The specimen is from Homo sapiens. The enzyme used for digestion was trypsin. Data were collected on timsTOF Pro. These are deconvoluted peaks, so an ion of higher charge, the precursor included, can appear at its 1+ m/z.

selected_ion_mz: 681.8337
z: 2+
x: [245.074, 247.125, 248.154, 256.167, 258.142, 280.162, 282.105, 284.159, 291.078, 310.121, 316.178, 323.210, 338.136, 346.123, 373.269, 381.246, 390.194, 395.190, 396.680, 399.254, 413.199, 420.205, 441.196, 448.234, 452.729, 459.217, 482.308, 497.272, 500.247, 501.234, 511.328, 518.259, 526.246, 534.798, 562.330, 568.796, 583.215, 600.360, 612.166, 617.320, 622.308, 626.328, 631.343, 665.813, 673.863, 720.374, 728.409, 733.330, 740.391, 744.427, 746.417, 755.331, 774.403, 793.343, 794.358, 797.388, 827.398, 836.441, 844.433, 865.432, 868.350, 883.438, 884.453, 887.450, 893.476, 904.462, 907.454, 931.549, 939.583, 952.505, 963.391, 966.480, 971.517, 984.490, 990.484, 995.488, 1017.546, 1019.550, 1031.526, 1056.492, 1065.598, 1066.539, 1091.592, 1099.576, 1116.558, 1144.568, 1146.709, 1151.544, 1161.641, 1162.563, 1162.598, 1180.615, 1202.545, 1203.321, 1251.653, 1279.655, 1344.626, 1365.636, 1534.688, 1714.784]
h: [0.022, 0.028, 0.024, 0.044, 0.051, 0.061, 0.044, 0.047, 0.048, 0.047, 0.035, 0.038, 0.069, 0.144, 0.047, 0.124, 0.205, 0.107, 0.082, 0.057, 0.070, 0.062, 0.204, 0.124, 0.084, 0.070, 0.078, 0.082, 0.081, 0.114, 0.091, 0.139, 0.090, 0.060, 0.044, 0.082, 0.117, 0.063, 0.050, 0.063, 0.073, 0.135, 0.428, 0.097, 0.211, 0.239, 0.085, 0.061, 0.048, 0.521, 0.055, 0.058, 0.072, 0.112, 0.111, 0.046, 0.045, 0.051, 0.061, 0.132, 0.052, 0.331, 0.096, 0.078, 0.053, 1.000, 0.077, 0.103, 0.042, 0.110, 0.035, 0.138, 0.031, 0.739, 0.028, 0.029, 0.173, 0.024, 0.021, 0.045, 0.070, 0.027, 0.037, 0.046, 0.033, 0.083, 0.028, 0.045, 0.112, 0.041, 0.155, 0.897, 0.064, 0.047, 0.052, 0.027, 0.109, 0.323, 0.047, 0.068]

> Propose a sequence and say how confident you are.
EDTIC[Carbamidomethyl]LLQNEK
Assignment confidence: very high

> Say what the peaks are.
245.074 is b2 | 258.142 is y2-H2O | 316.178 is y5++ | 346.123 is b3 | 390.194 is y3 | 441.196 is b4-H2O | 452.729 is y7++ | 459.217 is b4 | 500.247 is y4-H2O | 501.234 is y4-NH3 | 518.259 is y4 | 617.320 is y10++ | 631.343 is y5 | 744.427 is y6 | 827.398 is b7-H2O | 904.462 is y7 | 1017.546 is y8

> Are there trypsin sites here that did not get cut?
None.

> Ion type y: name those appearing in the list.
y3, y4, y5, y6, y7, y8 and y10.

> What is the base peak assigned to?
The peak at m/z 904.462 is y7: the last 7 residues (CLLQNEK), charge 1+.

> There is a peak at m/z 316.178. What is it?
The ion y5++ accounts for m/z 316.178: the last 5 residues (LQNEK), charge 2+.